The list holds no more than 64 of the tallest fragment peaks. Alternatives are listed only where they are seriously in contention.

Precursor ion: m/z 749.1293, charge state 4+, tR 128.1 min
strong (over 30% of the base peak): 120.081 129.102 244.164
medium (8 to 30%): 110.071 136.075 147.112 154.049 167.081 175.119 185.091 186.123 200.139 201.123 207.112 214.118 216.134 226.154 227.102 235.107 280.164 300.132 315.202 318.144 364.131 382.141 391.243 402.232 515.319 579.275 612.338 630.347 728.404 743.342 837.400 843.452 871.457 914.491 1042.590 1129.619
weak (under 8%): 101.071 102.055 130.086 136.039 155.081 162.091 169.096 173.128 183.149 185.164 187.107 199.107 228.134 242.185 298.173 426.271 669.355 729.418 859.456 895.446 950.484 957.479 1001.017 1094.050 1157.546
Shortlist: {"FSM[+15.9949]PSLKGEGPEFDVNLSKANVDISAPK": "99%"}
Formula: C132H209N33O44S | Explained intensity: 76% | Bonds covered: 17 of 27 | Measured neutral mass: 2992.488 Da
Peak annotations:
Imm-F 120.081
y1-H2O 129.102
y2 244.164
y9 914.491
b3-H2O 364.131
a2 207.112
y1 147.112
y11 1129.619
y2-H2O 226.154
y5 515.319
y8 843.452
internal PS 185.091
y3 315.202
y4 402.232
y10 1042.590
internal PE 227.102
b2 235.107
internal PS-H2O 167.081
internal VN 214.118
b3 382.141
y6 630.347
y14^2 728.404
internal SK 216.134
b3-CH4SO 318.144
internal SL 201.123
y25^3 871.457
internal KG 186.123
internal KA 200.139
y6-H2O 612.338
internal GP 155.081
y21^2 1094.050
y7 729.418
y1-NH3 130.086
internal LK 242.185
Imm-E 102.055
internal PE-CO 199.107
y16^2 859.456
y3-NH3 298.173
internal NL 228.134
internal AP 169.096
internal PSLK 426.271
y19^2 1001.017
internal SL-CO 173.128

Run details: The biological source of the sample is Homo sapiens. Recorded for this sample: material: peripheral blood mononuclear cells; treatment: inflammatory stimulation; extract: nuclear proteins; method: Q Exactive LC-MS/MS. The proteins were cleaved with trypsin. Ions fragmented via HCD.